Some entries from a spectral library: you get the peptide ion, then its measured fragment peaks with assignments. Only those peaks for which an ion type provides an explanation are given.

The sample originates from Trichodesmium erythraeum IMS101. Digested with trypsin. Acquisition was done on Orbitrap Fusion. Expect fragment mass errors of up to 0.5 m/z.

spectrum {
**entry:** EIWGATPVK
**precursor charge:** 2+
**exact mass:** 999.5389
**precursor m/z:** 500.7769
Peak m/z | rel. int. | Ion
----- | ----- | -----
129.11 | 0.17 | y1-H2O
147.08 | 0.23 | y1
159.05 | 0.83 | immonium W
215.09 | 0.81 | a2
225.11 | 0.06 | b2-H2O
243.05 | 0.06 | b2
246.16 | 0.07 | y2
325.14 | 0.05 | y3-H2O
343.18 | 0.95 | y3
411.10 | 0.13 | b3-H2O
412.13 | 0.03 | b3-H2O 13C
426.15 | 0.09 | y4-H2O
444.22 | 0.23 | y4
445.16 | 0.05 | y4 13C
468.14 | 0.12 | b4-H2O
469.15 | 0.03 | b4-H2O 13C
497.28 | 0.06 | y5-H2O
515.21 | 0.10 | y5
516.20 | 0.02 | y5 13C
554.23 | 0.12 | y6-H2O
572.25 | 1.00 | y6
573.27 | 0.24 | y6 13C
740.34 | 0.07 | y7-H2O
758.33 | 0.70 | y7
759.31 | 0.33 | y7 13C
}
Certainty: confident

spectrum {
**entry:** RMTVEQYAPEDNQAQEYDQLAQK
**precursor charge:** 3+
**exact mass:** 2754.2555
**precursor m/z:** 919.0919
Peak m/z | rel. int. | Ion
----- | ----- | -----
136.03 | 0.24 | immonium Y
147.07 | 0.17 | y1
346.18 | 0.28 | y3
459.19 | 0.15 | y4
617.27 | 0.23 | b5
702.30 | 0.24 | y6
745.33 | 0.92 | b6
746.28 | 0.28 | b6 13C
775.91 | 0.24 | y13++
848.34 | 0.15 | y7-NH3
865.45 | 0.43 | y7
881.31 | 0.40 | b15++
889.33 | 0.28 | y15++
908.36 | 0.28 | b7
909.24 | 0.19 | b7 13C
962.34 | 0.14 | b8-NH3
979.37 | 1.00 | b8
994.43 | 0.21 | y8
1176.55 | 0.16 | y10-NH3
1205.37 | 0.16 | b10 or b20++
1241.51 | 0.14 | b21++
1321.58 | 0.35 | y11
1435.48 | 0.26 | y12
}
Certainty: confident

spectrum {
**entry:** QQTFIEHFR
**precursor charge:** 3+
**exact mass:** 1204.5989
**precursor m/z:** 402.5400
Peak m/z | rel. int. | Ion
----- | ----- | -----
129.04 | 0.61 | b2++
157.06 | 0.14 | y1-H2O
158.04 | 0.16 | y1-NH3
175.01 | 0.52 | y1
239.03 | 0.16 | b2-H2O
304.09 | 0.19 | y2-H2O
322.11 | 0.36 | y2
330.10 | 0.11 | a3
443.13 | 0.36 | b7++
459.18 | 1.00 | y3
460.13 | 0.17 | y3 13C
588.19 | 0.55 | y4
589.18 | 0.26 | y4 13C
701.22 | 0.31 | y5
}
Certainty: confident

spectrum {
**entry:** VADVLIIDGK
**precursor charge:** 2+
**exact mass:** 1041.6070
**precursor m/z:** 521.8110
Peak m/z | rel. int. | Ion
----- | ----- | -----
129.09 | 0.53 | y1-H2O
143.08 | 0.67 | a2
147.01 | 0.16 | y1
171.06 | 0.27 | b2
187.06 | 0.26 | y2-NH3
204.09 | 0.35 | y2
286.04 | 1.00 | b3
319.08 | 0.42 | y3
414.10 | 0.20 | y4-H2O
432.14 | 0.71 | y4
433.19 | 0.18 | y4 13C
545.20 | 0.77 | y5
546.23 | 0.21 | y5 13C
658.30 | 0.63 | y6
659.24 | 0.23 | y6 13C
757.41 | 0.17 | y7
872.40 | 0.34 | y8
873.44 | 0.19 | y8 13C
943.49 | 0.27 | y9
944.45 | 0.15 | y9 13C
}
Certainty: confident

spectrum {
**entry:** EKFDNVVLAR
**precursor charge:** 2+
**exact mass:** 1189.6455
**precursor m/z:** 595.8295
Peak m/z | rel. int. | Ion
----- | ----- | -----
157.05 | 0.24 | y1-H2O
175.06 | 0.31 | y1
230.06 | 0.09 | a2
240.07 | 0.28 | b2-H2O
246.09 | 0.12 | y2
258.07 | 0.11 | b2
359.12 | 0.12 | y3
405.21 | 0.08 | b3
458.18 | 0.26 | y4
459.27 | 0.09 | y4 13C
557.25 | 0.23 | y5
634.29 | 0.33 | b5
635.22 | 0.16 | b5 13C
671.30 | 0.26 | y6
672.31 | 0.12 | y6 13C
786.37 | 0.32 | y7
787.33 | 0.16 | y7 13C
933.43 | 1.00 | y8
934.44 | 0.37 | y8 13C
}
Certainty: confident